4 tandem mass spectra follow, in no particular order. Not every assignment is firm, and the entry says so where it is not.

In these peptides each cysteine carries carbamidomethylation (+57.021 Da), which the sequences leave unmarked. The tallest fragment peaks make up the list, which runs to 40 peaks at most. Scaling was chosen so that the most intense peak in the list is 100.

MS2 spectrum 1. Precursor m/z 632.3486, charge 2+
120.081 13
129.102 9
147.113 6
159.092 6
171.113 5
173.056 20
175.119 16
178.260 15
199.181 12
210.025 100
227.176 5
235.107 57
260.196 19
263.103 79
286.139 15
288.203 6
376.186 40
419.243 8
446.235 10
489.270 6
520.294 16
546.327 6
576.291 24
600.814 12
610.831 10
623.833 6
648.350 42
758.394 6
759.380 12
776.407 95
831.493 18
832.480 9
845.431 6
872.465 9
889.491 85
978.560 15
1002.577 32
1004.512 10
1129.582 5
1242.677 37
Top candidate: [Carbamyl]-ELFSQIKDLK
Estimated confidence: likely, 80%
Not ruled out: something else [unlikely, 20%]
Ion assignments: 120.081 immonium F, 129.102 y1-18, 147.113 y1, 173.056 b1, 260.196 y2, 286.139 b2, 546.327 y9^2, 623.833 precursor-17^2, 831.493 y7, 978.560 y8, 1004.512 b8

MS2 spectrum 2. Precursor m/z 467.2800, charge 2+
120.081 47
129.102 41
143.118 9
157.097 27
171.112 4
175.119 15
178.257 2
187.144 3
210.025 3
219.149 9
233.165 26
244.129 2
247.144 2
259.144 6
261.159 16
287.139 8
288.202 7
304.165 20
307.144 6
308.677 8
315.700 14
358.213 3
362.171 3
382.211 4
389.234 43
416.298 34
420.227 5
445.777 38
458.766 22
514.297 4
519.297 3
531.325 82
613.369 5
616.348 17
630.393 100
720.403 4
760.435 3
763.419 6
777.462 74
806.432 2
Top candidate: [Carbamyl]-LFVDKIR
Estimated confidence: likely, 65%
Not ruled out: something else [unlikely, 35%]
Ion assignments: 120.081 immonium F, 129.102 a1, 157.097 b1, 175.119 y1, 219.149 internal FV-28, 244.129 internal DK, 247.144 internal FV, 288.202 y2, 304.165 b2, 315.700 y5^2, 362.171 internal FVD, 389.234 y6^2, 416.298 y3, 458.766 precursor-17^2, 514.297 y4-17, 531.325 y4, 613.369 y5-17, 630.393 y5, 760.435 y6-17, 777.462 y6

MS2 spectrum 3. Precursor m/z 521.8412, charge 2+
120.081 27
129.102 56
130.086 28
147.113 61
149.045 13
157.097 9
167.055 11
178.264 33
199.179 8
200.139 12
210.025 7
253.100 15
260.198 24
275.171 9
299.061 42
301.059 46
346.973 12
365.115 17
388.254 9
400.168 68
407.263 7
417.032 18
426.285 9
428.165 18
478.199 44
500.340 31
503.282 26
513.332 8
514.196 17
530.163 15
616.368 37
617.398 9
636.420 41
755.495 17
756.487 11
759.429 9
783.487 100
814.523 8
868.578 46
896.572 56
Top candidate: [Carbamyl]-IIRPIFLK
Estimated confidence: likely, 80%
Not ruled out: something else [unlikely, 20%]
Ion assignments: 120.081 immonium F, 129.102 a1, 130.086 y1-17, 147.113 y1, 157.097 b1, 260.198 y2, 407.263 y3, 426.285 b3, 513.332 precursor-17^2, 617.398 y5, 636.420 b5, 755.495 a6, 756.487 y6-17, 783.487 b6, 868.578 a7, 896.572 b7

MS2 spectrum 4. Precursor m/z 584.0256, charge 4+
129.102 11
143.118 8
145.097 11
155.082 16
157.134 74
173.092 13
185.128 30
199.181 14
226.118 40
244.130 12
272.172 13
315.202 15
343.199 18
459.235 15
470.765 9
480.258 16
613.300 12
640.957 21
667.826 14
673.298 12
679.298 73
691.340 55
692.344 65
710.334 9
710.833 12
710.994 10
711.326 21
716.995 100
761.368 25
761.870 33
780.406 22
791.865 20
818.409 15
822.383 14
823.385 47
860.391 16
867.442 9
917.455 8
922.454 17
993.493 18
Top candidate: ALLN[Deamidated]NSHYYHMAHGKDFASR
Estimated confidence: possible, 50%
Not ruled out: ALLNN[Deamidated]SHYYHMAHGKDFASR [possible, 45%]
The site of the modification is ambiguous.
From protein: Dihydrolipoyl dehydrogenase, mitochondrial (Dld, O08749)
Ion assignments (best match): 157.134 a2, 185.128 b2, 244.130 internal KD, 459.235 y8^2, 480.258 y4, 640.957 y16^3, 673.298 b11^2, 679.298 y17^3, 710.334 y12^2, 710.833 y12^2 isotope, 716.995 y18^3, 780.406 y7, 791.865 y13^2, 860.391 y14^2, 917.455 y8

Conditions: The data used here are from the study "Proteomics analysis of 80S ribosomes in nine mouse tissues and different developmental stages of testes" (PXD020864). Species sampled: Mus musculus. The sample: material: kidney; time: adult; extract: 80S ribosome (monosome) proteins. Digestion protease: trypsin. Which instrument and fragmentation? Orbitrap Fusion Lumos and HCD.